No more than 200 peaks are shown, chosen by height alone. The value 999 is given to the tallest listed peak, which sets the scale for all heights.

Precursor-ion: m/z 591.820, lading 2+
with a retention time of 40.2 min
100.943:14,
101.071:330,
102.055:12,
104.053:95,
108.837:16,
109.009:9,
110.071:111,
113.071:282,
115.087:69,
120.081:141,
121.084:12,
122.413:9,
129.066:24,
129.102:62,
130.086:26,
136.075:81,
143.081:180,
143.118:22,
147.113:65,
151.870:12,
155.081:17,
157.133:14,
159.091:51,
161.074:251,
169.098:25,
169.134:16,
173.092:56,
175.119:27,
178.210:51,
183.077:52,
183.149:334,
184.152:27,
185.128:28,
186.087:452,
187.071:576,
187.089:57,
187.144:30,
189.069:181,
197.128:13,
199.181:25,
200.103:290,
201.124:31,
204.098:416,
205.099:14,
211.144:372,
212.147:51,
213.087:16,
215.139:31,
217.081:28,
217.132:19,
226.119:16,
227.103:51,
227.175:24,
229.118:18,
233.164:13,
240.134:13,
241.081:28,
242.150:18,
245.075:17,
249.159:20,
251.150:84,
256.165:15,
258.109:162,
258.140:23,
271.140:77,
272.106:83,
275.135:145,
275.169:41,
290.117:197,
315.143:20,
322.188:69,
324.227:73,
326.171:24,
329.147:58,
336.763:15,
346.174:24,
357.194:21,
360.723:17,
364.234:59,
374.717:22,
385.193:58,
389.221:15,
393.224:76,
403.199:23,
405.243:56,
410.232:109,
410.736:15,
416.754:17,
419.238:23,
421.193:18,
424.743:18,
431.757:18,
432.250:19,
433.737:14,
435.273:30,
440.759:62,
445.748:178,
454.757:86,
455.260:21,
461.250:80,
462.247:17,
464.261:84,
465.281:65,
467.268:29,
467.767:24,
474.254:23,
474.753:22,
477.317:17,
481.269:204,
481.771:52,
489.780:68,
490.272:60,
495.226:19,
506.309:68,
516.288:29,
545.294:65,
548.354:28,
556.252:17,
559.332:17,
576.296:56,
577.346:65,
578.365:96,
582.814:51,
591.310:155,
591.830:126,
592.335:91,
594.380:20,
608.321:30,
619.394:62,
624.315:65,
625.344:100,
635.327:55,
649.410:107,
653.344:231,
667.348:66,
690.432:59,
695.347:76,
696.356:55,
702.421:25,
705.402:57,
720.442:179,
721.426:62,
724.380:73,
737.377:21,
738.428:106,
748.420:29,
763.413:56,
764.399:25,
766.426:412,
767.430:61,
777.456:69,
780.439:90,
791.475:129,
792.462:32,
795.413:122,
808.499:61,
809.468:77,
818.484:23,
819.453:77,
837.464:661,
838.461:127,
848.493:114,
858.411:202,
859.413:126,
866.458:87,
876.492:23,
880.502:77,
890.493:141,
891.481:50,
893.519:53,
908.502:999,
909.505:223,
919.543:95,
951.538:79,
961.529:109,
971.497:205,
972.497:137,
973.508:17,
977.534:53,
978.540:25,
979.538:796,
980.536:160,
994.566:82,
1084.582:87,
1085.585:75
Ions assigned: y2 (204.098), y3 (275.135), y4 (346.174), y7 (667.348), y8 (780.439), y9 (893.519), y10 (994.566), b2 (189.069), b3 (290.117), b4 (403.199), b5 (516.288), b6 (653.344), b7 (766.426), b8 (837.464), b8^2 (419.238), b9 (908.502), b9^2 (454.757), b10 (979.538), b10^2 (490.272), y2-H2O (186.087), y2-NH3 (187.071), y3-NH3 (258.109), y4-NH3 (329.147), y8-NH3 (763.413), y9-NH3 (876.492), y10-NH3 (977.534), b3-H2O (272.106), b4-H2O (385.193), b6-H2O (635.327), b7-H2O (748.420), b8-H2O (819.453), b8-H2O^2 (410.232), b9-H2O (890.493), b9-H2O^2 (445.748), b10-H2O (961.529), b10-H2O^2 (481.269), b11-H2O^2 (545.294), a2 (161.074), a6 (625.344), a7 (738.428), a8 (809.468), a9 (880.502), a10 (951.538), prec-H2O^2 (582.814), internal AA-CO (115.087), internal AA (143.081), internal LA-CO (157.133), internal LA (185.128), internal TL-CO (187.144), internal TL-H2O (197.128), internal LL-CO (199.181), internal AQ (200.103), internal TL (215.139), internal LL (227.175), internal LH (251.150), internal LAA (256.165), internal AAQ (271.140), internal HLA (322.188), internal LLH (364.234), internal HLAA (393.224), internal LHLA (435.273), internal TLLH (465.281), internal LLHL (477.317), imm. Q (101.071), imm. M (104.053), imm. H (110.071), y2-H2O M+1 (187.089), y2 M+1 (205.099), b8-H2O^2 M+1 (410.736), b9^2 M+1 (455.260), b10-H2O^2 M+1 (481.771), b7 M+1 (767.430), b8 M+1 (838.461), b9-H2O M+1 (891.481), b9 M+1 (909.505), y10-NH3 M+1 (978.540), b10 M+1 (980.536)
Best hit: GMTLLHLAAAQG
Certainty: 99%
Monoisotopic mass: 1181.6227 Da; Intensity explained: 62%; Bond coverage: 9 of 11; Precursor neutral mass: 1181.625 Da

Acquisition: Sample details: run type: standard; material: synthetic tryptic peptide pool. Spectra were acquired by HCD fragmentation; the instrument was Orbitrap Fusion ETD. The peptides are synthetic standards.